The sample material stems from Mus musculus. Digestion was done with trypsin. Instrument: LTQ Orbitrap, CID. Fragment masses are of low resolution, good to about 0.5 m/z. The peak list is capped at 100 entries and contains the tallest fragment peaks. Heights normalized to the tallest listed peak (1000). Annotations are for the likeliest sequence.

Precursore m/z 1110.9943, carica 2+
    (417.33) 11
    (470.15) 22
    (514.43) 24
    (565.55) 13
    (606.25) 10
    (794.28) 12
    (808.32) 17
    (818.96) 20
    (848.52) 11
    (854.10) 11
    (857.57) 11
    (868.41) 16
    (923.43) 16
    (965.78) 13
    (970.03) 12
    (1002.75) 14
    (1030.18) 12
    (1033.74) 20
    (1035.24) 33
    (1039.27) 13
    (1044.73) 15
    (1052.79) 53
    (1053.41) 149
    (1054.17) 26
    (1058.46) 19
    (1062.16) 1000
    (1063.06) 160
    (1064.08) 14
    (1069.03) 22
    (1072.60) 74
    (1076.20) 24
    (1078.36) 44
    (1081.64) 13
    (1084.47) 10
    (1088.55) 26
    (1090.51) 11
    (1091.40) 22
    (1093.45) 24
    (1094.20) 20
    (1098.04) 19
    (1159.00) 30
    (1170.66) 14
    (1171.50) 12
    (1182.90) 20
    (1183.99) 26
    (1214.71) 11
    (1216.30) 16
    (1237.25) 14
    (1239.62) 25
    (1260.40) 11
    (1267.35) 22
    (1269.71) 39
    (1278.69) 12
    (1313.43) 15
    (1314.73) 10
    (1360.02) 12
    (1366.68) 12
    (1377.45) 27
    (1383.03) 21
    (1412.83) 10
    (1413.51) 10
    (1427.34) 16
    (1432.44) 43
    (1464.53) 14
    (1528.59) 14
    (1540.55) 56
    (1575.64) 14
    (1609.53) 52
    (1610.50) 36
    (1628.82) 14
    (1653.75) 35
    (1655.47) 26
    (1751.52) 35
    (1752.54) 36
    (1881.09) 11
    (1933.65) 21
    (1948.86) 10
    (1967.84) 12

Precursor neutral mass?
2219.974 Da, from (m/z − 1.00728) × 2.

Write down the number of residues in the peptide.
18 amino acid residues.

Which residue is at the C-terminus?
R, arginine.

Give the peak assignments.
514.43 y4 | 1751.52 y14 | 470.15 b4 | 1267.35 b11 | 1540.55 b13 +C(+57.02)L | 1933.65 b16 +S(+79.97)PE | 1072.60 y9-98 | 1653.75 y14-98 | 1033.74 y17-98^2 | 1609.53 b14-98 | 1948.86 b17-98 | 1239.62 a11 | 1062.16 precursor-98^2 | 1610.50 b14-98 iso1 | 1752.54 y14 iso1

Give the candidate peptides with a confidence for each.
GHFQPLENQSEC(+57.02)LS(+79.97)PELR (confidence 99%)

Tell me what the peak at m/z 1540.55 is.
m/z 1540.55 represents b13, namely the first 13 residues (GHFQPLENQSECL), charge 1+.

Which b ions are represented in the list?
b4, b11, b13 and b16.

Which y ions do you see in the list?
y4 and y14.